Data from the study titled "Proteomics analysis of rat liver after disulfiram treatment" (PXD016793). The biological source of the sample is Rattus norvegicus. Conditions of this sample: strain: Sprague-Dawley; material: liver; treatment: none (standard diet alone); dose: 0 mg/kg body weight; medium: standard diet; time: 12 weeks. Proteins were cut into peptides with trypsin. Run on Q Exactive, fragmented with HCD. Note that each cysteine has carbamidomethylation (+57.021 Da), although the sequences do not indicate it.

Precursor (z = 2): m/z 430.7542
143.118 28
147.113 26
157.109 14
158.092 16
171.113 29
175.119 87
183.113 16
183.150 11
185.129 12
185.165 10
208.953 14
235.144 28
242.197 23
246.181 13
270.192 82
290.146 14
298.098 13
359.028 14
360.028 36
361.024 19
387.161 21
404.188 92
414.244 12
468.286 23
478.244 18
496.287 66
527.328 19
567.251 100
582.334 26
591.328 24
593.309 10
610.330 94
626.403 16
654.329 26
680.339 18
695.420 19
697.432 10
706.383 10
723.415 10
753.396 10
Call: VAVLVM(+15.99)GR
ID confidence: 0.99
Formula: C37H69N11O10S; Mass error: -1.3 ppm; Matched intensity: 24%; Bond coverage: 4 of 7; Protein's organism: Rattus norvegicus; Precursor neutral mass: 859.494 Da; Stretches of unproven order: V1-A2, V5-G7
Annotation: 175.119 y1, 171.113 b2, 143.118 a2, 591.328 y5, 527.328 y5-64, 478.244 y4, 626.403 y6-64, 158.092 y1-17, 157.109 y1-18, 414.244 y4-64, 697.432 y7-64
Further peaks fit a co-eluting peptide: RLPENLYNDR/3 at m/z 430.56, with 270.192 b2, 290.146 y2, 404.188 y3, 496.287 b4, 567.251 y4, 610.330 b5, 680.339 y5, 723.415 b6